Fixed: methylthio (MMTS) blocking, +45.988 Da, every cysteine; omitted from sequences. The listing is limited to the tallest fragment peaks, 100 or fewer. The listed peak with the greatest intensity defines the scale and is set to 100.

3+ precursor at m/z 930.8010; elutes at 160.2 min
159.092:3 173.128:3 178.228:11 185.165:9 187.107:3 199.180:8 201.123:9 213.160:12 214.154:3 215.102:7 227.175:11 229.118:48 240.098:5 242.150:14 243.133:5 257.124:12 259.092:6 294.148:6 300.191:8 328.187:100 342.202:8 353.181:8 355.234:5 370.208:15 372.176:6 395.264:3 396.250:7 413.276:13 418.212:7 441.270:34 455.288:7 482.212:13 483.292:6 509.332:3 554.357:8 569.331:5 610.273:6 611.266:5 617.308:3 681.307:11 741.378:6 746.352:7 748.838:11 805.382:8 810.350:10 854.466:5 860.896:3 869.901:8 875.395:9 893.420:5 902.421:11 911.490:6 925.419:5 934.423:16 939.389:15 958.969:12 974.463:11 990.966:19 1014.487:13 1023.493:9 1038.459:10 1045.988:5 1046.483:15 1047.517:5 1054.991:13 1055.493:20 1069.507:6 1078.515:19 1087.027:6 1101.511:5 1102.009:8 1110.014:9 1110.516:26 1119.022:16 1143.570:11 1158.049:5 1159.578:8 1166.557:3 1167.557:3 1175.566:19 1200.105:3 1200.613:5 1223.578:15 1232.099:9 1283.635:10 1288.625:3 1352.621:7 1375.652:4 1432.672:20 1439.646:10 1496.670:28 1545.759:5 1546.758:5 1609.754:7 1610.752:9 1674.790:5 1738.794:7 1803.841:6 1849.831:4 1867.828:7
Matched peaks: int(VL-CO) (185.165); int(DV-CO) (187.107); int(LL-CO) (199.180); a2 (201.123); int(VL) (213.160); int(LQ-CO) (214.154); int(DV) (215.102); int(LL) (227.175); b2 (229.118); int(LQ) (242.150); int(IE) (243.133); int(QQ) (257.124); int(EE) (259.092); y2 (294.148); a3 (300.191); b3 (328.187); int(LLQ) (355.234); int(LQQ) (370.208); int(IEE) (372.176); a4 (413.276); y4-CH4SO (418.212); b4 (441.270); y4 (482.212); int(LLQQ) (483.292); b5 (554.357); y5 (610.273); y6-CH4SO (617.308); y6 (681.307); y7-CH4SO (746.352); y14++ (748.838); y15++ (805.382); y7 (810.350); y16-H2O++ (860.896); y16++ (869.901); y8-CH4SO (875.395); y17-CH4SO++ (902.421); y17-H2O++ (925.419); y17++ (934.423); y8 (939.389); y18-CH4SO++ (958.969); y9-CH4SO (974.463); y18++ (990.966); y9 (1038.459); y19-H2O++ (1045.988); y19-NH3++ (1046.483); y19++ (1054.991); y19++ M+1 (1055.493); y20-CH4SO++ (1087.027); y20-H2O++ (1110.014); y20-NH3++ (1110.516); y20++ (1119.022); y21-CH4SO++ (1143.570); y11-CH4SO (1159.578); y10 (1166.557); y10 M+1 (1167.557); y21++ (1175.566); y22-CH4SO++ (1200.105); y22-CH4SO++ M+1 (1200.613); y11 (1223.578); y22++ (1232.099); y12-CH4SO (1288.625); y12 (1352.621); y13-CH4SO (1375.652); y14-CH4SO (1432.672); y13 (1439.646); y14 (1496.670); y15-CH4SO (1545.759); y15-CH4SO M+1 (1546.758); y15 (1609.754); y15 M+1 (1610.752); y16-CH4SO (1674.790); y16 (1738.794); y17-CH4SO (1803.841); y17-H2O (1849.831); y17 (1867.828)
Proposed sequence: IDVLLQQIEELGSEGKVEEAQGMM[+15.9949]K, probability 0.95; or IDVLLQQIEELGSEGKVEEAQGM[+15.9949]MK, probability 0.05
Same sequence; the site is what is uncertain.
Mods: oxidation on M24; Theoretical neutral mass: 2789.3827 Da; Precursor error: -0.5 ppm; Explained intensity: 84%; Bonds covered: 21 of 24; Taxon: Mus musculus; Precursor neutral mass: 2789.381 Da; Order not shown by the fragments: I1-D2, G22-M23, M24-K25

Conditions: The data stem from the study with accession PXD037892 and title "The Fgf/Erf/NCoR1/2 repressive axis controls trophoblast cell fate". Sample source (organism): Mus musculus. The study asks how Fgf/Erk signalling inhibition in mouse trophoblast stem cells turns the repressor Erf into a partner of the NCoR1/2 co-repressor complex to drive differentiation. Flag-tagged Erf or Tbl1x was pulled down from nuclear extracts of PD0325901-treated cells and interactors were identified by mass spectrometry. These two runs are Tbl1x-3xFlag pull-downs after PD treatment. Conditions of this sample: strain: TSGFP trophoblast stem cell line; material: trophoblast stem cells; genotype: Tbl1x-3xFlag overexpression; treatment: PD0325901; dose: 3 µM; extract: anti-FLAG co-immunoprecipitation of nuclear extract, on-bead digest; method: Orbitrap Fusion Lumos. Peptides were produced with trypsin as the protease. Fragmented using HCD.